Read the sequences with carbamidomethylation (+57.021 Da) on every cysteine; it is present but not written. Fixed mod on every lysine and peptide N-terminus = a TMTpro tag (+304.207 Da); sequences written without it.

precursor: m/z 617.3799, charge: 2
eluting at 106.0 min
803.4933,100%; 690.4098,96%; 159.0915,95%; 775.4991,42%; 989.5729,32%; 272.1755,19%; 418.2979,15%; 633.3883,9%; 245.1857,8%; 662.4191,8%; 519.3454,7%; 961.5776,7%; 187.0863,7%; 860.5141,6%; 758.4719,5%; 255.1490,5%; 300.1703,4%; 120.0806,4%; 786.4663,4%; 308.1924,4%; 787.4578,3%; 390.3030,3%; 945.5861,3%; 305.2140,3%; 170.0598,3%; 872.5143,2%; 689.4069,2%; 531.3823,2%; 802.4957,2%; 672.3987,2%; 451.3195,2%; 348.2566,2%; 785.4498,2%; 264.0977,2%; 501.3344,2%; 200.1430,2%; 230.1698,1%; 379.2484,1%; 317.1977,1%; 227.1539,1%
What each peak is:
immonium W	159.0915
y2	245.1857
internal IW-28	272.1755
internal IW	300.1703
intact tag	305.2140
a1	390.3030
b1	418.2979
b2-18	501.3344
b2	519.3454
b3	633.3883
a4	662.4191
b4-18	672.3987
b4	690.4098
a5	775.4991
b5-17	786.4663
b5	803.4933
a6	961.5776
b6	989.5729
Top candidate: LTNGIWIL
Confidence: confident, 99%
PTMs: only the fixed ones; Calculated mass: 1232.7453 Da; Mass error: -0.1 ppm; Matched intensity: 88%; Backbone bonds with an ion: 6 of 7; From protein: AP-2 complex subunit beta (Ap2b1, P62944); Measured neutral mass: 1232.745 Da; Specificity: one end was not made by the enzyme; Order not fixed by the main ion series: none

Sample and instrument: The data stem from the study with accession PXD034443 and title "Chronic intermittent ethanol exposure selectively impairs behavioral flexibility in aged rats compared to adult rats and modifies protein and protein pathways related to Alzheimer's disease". Sample origin: Rattus norvegicus. Recorded for this sample: material: hippocampus; time: aged (70 weeks old at start); tmt mix: ethanol gavage and water gavage rats; fraction: 19. Digestion enzyme: trypsin. These spectra were measured on Q Exactive HF.